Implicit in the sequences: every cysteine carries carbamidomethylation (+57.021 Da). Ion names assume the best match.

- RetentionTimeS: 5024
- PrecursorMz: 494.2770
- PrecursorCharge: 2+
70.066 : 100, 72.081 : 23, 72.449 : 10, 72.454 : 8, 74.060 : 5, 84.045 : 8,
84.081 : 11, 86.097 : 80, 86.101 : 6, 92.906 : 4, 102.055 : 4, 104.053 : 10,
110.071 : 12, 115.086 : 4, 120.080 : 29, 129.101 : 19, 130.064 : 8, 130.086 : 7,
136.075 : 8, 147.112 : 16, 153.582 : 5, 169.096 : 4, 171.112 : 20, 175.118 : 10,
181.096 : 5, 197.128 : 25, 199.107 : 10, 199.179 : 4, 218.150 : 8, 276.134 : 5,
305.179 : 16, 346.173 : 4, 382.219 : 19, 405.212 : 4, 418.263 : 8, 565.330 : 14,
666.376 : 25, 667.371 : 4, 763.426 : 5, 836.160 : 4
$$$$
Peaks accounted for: 147.112 [y1], 218.150 [y2], 305.179 [y3], 418.263 [y4], 565.330 [y5], 666.376 [y6], 763.426 [y7], 382.219 [y7^2], 129.101 [y1-H2O], 130.086 [y1-NH3], 405.212 [b4-H2O], 84.045 [a1], 197.128 [a2], 171.112 [internal PT-CO], 181.096 [internal PT-H2O], 199.107 [internal PT], 346.173 [internal PTF], 70.066 [imm. P], 74.060 [imm. T], 84.081 [imm. K-NH3], 86.097 [imm. L/I], 120.080 [imm. F]
Rank 1: [Gln->pyro-Glu]-QLPTFLSAK
P(correct): 0.99
Modifications: cyclisation to pyroglutamate on the N-terminus
Theoretical neutral mass: 986.5437 Da
Mass error: -4.3 ppm
Source protein: Regulator of SigK (NITMOv2_2458, A0A0K2GD38)
Taxon: Nitrospira moscoviensis
Measured neutral mass: 986.539 Da

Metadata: Species: Nitrospira moscoviensis. The sample: run type: fraction series; strain: M-1; genome: NZ_CP011801.1; material: cells; medium: NOB mineral salts medium with nitrite; setting: membrane bioreactor, steady state; extract: soluble protein fraction, high pH reversed-phase fractionated; fraction: high pH fraction 6. Enzymatic digestion was performed using trypsin. Instrument = Q Exactive.